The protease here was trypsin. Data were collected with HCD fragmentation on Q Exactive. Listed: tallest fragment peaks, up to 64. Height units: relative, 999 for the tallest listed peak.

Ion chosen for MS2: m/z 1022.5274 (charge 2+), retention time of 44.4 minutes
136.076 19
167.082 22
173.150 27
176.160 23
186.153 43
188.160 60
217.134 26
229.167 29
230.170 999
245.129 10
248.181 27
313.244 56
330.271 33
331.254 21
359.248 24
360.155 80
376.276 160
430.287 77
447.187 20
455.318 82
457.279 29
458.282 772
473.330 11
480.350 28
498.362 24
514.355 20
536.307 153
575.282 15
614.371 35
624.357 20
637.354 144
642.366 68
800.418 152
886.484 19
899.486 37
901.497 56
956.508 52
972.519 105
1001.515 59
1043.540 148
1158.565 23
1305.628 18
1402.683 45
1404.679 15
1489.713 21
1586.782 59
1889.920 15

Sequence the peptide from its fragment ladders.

Neutral precursor mass: 2043.040 Da, from m/z 1022.5274 at charge 2+.

y ladder, read from the C-terminal end, beginning with water plus a proton (19.018):
y1 376.276: +357.258 = K(+229.16)
y2 536.307: +160.031 = C(+57.02)
y3 637.354: +101.047 = T
y4 800.418: +163.064 = Y
y5 899.486: +99.068 = V
y6 956.508: +57.022 = G
y7 1043.540: +87.032 = S
y8 1158.565: +115.025 = D
y9 1305.628: +147.063 = F
y10 1402.683: +97.055 = P
y11 1489.713: +87.030 = S
y12 1586.782: +97.069 = P
Step from the final y ion to the whole peptide (MH+): 457.27 = a mass that would fit D + L/I, or E + V, or M + P, or N + N, after taking off the terminal +229.16

b ladder as read from the N-terminus, with a proton (1.007) as the base:
b ion 458.282: +457.275 = a mass that would fit D + L/I, or E + V, or M + P, after taking off the terminal +229.16
b ion 642.366: +184.084 = a mass that would fit P + S
b ion 886.484: +244.118 = a mass that would fit F + P, or L/I + M
b ion 1001.515: +115.031 = D

Partial sequence: [457.275]PSPFDSGVYTC[Carbamidomethyl]K[TMT6plex].

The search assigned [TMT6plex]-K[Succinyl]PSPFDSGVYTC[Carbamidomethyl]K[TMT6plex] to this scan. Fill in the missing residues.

[TMT6plex]-K[Succinyl] accounts for the 457.275 gap (calc. 457.274).
The peptide's calculated mass is 2043.039 Da.

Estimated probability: 90%
Peaks accounted for: 136.076 = imm Y; 217.134 = int(PF-CO); 230.170 = cleaved tag; 245.129 = int(PF); 359.248 = y(1)-NH3; 360.155 = int(PFD); 376.276 = y(1); 430.287 = a(1); 447.187 = int(SPFD); 458.282 = b(1); 536.307 = y(2); 614.371 = a(3); 624.357 = b(3)-H2O; 637.354 = y(3); 642.366 = b(3); 800.418 = y(4); 886.484 = b(5); 899.486 = y(5); 956.508 = y(6); 1001.515 = b(6); 1043.540 = y(7); 1158.565 = y(8); 1305.628 = y(9); 1402.683 = y(10); 1489.713 = y(11); 1586.782 = y(12)